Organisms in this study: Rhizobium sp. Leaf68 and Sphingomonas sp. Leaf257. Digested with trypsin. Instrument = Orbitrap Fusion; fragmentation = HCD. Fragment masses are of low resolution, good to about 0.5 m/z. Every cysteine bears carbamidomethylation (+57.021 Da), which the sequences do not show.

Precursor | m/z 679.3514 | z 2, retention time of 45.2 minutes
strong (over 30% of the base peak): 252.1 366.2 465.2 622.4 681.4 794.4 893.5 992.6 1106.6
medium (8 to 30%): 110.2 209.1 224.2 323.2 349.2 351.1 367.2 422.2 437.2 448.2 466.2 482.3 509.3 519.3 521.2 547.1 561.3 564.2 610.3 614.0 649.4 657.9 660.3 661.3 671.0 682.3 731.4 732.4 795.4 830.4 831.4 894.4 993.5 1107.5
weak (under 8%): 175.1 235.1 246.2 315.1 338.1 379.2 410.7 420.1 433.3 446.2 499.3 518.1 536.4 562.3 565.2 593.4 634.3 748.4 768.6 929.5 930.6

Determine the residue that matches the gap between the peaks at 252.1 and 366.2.
The gap comes to 114.1. The residue that fits is asparagine (N), residue mass 114.0.

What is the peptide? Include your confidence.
{"[+43.0058]-AHNVVLATGGYGR": "probable"}

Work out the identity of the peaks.
110.2 is Imm-H; 175.1 is y1; 224.2 is a2; 235.1 is b2-NH3; 252.1 is b2; 338.1 is a3; 349.2 is b3-NH3; 366.2 is b3; 367.2 is b3 iso1; 437.2 is a4; 448.2 is b4-NH3; 465.2 is b4; 466.2 is b4 iso1; 482.3 is b10++; 509.3 is y5; 536.4 is a5; 564.2 is b5; 565.2 is b5 iso1; 593.4 is y6-NH3; 610.3 is y6; 622.4 is y12++; 649.4 is a6; 681.4 is y7; 682.3 is y7 iso1; 731.4 is b7-NH3; 732.4 is b7-NH3 iso1; 748.4 is b7; 794.4 is y8; 795.4 is y8 iso1; 893.5 is y9; 894.4 is y9 iso1; 992.6 is y10; 993.5 is y10 iso1; 1106.6 is y11; 1107.5 is y11 iso1

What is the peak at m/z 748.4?
m/z 748.4 is b7: the first 7 residues (AHNVVLA), charge 1+.